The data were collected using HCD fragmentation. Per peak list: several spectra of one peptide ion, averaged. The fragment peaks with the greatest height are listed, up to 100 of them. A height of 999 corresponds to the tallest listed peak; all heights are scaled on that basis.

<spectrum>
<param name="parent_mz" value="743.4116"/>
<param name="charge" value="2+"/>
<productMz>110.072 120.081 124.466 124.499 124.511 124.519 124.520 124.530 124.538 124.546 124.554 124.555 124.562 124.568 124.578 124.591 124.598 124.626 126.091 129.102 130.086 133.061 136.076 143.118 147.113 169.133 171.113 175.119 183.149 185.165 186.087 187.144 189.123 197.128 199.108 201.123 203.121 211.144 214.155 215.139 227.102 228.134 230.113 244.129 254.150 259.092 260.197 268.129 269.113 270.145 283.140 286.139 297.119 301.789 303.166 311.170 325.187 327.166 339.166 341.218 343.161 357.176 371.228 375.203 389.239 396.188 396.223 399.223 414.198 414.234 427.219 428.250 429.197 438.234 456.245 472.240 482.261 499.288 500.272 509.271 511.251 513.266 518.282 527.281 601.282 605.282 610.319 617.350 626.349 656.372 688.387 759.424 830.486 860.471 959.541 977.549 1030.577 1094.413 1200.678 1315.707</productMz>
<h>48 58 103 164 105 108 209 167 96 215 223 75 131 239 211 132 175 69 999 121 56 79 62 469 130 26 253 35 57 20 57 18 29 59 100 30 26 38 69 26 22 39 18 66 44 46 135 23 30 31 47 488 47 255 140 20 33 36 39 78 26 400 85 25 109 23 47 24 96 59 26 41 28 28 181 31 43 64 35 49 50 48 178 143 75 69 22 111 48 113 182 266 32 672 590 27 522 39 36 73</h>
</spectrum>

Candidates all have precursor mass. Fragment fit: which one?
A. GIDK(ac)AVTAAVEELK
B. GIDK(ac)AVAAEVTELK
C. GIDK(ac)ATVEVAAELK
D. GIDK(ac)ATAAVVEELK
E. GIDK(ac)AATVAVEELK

Candidate A: GIDK(ac)AVTAAVEELK. Tally of matched b and y ions: 17 for A, 13 for B, 12 for C, 13 for D and 14 for E.

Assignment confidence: firm
Ions assigned: 147.113 [y1+] | 260.197 [y2+] | 389.239 [y3+] | 518.282 [y4+] | 617.350 [y5+] | 688.387 [y6+] | 759.424 [y7+] | 860.471 [y8+] | 959.541 [y9+] | 1030.577 [y10+] | 1200.678 [y11+] | 1315.707 [y12+] | 171.113 [b2+] | 286.139 [b3+] | 456.245 [b4+] | 527.281 [b5+] | 626.349 [b6+] | 129.102 [y1-H2O+] | 130.086 [y1-NH3+] | 371.228 [y3-H2O+] | 500.272 [y4-H2O+] | 268.129 [b3-H2O+] | 438.234 [b4-H2O+] | 509.271 [b5-H2O+] | 143.118 [a2+] | 428.250 [a4+] | 499.288 [a5+] | 201.123 [int VT] | 244.129 [int TAA] | 259.092 [int EE] | 341.218 [int K(ac)AV] | 357.176 [int DK(ac)A] | 399.223 [int IDK(ac)] | 429.197 [int AVEE] | 126.091 [imm. K(ac)-NH3]